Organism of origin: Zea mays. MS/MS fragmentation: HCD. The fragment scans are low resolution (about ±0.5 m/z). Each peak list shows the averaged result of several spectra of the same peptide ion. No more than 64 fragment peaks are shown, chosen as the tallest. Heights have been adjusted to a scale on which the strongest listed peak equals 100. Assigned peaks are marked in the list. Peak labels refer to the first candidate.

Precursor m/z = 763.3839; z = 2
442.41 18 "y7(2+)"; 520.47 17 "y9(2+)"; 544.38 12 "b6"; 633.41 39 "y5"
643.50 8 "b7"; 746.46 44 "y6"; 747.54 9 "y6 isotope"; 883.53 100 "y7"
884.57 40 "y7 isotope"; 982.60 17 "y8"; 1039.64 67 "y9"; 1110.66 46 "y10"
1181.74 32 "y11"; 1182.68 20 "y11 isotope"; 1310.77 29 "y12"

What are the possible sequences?
#1 SQEAAGVHITEVER | 0.99